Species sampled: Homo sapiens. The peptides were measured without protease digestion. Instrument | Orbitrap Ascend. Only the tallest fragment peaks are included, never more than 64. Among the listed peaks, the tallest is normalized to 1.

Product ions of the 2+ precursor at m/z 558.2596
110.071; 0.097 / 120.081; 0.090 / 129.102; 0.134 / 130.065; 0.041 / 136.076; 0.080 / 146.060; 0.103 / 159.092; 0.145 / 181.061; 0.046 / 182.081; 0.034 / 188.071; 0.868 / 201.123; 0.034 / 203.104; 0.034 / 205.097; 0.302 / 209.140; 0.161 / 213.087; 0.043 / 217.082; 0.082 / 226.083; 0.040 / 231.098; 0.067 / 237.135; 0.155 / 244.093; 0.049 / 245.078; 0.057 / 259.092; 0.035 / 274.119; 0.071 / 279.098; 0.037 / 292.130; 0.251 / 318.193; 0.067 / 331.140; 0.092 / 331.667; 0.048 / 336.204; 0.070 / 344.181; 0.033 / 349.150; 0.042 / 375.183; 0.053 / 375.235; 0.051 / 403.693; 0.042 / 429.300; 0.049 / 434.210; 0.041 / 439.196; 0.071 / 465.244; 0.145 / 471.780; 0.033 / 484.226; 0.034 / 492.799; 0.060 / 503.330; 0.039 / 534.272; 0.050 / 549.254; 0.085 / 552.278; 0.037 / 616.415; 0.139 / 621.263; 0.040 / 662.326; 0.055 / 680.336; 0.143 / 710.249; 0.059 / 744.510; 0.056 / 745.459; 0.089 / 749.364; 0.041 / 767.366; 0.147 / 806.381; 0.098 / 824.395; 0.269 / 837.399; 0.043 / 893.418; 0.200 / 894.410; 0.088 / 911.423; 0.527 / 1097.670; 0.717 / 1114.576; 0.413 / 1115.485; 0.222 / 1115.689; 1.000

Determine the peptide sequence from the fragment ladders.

Precursor (2+) at m/z 558.2596: neutral mass 1114.505 Da.

Start at 19.018 (water plus a proton) and follow the y series from the C-terminus:
y1 205.097: +186.079 = W
y2 292.130: +87.033 = S
y3 349.150: +57.020 = G
From the final y ion to the full peptide (MH+): 766.36 = unidentified residues

b ladder, starting at 1.007 for a proton, read from the N-terminus:
b2 237.135: +236.128 = a gap (could be H + V, in either order)
b3 336.204: +99.069 = V
b4 465.244: +129.040 = E
b5 552.278: +87.034 = S
b6 680.336: +128.058 = Q
b7 767.366: +87.030 = S
b8 824.395: +57.029 = G
b9 911.423: +87.028 = S
From: last b ion; to: whole peptide (MH+ - H2O); difference: 186.08 = W

Partial sequence: <236.128>VESQSGSW.

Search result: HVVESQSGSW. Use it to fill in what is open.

236.128 Da is HV, whose residues add up to 236.127.
The whole peptide comes to 1114.504 Da, against 1114.505 measured.

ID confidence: very strong, 99%
Ions assigned:
110.071  imm(H)
159.092  imm(W)
205.097  y1+
209.140  a2+
217.082  int ES
237.135  b2+
274.119  y2-H2O+
292.130  y2+
318.193  b3-H2O+
331.140  y3-H2O+
331.667  b6-H2O++
336.204  b3+
349.150  y3+
375.183  b7-H2O++
403.693  b8-H2O++
465.244  b4+
534.272  b5-H2O+
549.254  p-H2O++
552.278  b5+
662.326  b6-H2O+
680.336  b6+
749.364  b7-H2O+
767.366  b7+
806.381  b8-H2O+
824.395  b8+
893.418  b9-H2O+
911.423  b9+